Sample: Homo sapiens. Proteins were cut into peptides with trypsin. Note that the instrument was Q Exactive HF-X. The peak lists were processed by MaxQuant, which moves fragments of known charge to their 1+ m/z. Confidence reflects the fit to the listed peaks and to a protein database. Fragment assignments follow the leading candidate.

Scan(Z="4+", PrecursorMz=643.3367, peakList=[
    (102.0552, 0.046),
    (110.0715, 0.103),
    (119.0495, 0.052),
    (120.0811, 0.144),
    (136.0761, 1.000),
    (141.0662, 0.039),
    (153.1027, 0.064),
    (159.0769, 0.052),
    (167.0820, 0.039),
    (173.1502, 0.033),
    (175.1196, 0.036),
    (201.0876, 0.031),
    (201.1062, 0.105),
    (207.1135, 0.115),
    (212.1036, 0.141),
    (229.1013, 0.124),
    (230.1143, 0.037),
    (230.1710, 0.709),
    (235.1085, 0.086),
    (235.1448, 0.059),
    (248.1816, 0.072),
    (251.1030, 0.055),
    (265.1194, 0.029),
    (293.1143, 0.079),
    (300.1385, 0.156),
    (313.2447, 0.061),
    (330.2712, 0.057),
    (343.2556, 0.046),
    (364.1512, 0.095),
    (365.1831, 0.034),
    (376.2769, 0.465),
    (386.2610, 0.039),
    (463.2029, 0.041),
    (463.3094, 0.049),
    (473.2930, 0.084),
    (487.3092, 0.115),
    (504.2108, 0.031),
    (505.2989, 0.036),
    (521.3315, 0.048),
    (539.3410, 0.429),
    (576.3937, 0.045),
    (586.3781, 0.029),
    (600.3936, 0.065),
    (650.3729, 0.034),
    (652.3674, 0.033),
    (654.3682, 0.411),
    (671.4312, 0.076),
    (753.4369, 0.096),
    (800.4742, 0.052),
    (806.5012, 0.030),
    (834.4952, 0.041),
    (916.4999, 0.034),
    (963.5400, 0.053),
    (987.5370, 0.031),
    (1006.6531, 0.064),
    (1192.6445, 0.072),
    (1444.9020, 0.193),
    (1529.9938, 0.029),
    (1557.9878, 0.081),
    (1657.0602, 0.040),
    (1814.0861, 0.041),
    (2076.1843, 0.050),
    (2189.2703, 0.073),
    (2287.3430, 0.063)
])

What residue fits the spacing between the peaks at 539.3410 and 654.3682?
The spacing comes out at 115.0272. That corresponds to aspartate (D), residue mass 115.0269.

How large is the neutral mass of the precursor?
Mass (neutral) 2569.318 Da, computed as (m/z − 1.00728) × 4.

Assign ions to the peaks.
376.2769 (y1); 539.3410 (y2); 654.3682 (y3); 753.4369 (y4); 916.4999 (y5); 987.5370 (y6); 159.0769 (b2); 230.1143 (b3); 1192.6445 (b9); 521.3315 (y2-H2O); 141.0662 (b2-H2O); 212.1036 (b3-H2O); 504.2108 (b5-H2O); 201.0876 (EA internal); 201.1062 (PM-CO internal); 207.1135 (AY-CO internal); 229.1013 (PM internal); 235.1085 (AY internal); 265.1194 (YE-CO internal); 293.1143 (YE internal); 300.1385 (PMA internal); 364.1512 (AYE internal); 463.2029 (YPMA internal); 487.3092 (EK[TMT6plex] internal); 600.3936 (LEK[TMT6plex] internal); 650.3729 (EK[TMT6plex]Y internal); 671.4312 (ALEK[TMT6plex] internal); 102.0552 (E immonium); 136.0761 (Y immonium); 230.1710 (tag ion)

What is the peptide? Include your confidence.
{"ASAYEALEK[TMT6plex]YPMAYVDYK[TMT6plex]": 0.99}

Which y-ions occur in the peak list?
y1, y2, y3, y4, y5 and y6.

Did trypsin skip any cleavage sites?
n = 1; after K9.

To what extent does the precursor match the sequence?
Taking 643.3368 as the calculated m/z, the error equals -0.1 ppm.

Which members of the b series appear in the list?
b2, b3 and b9.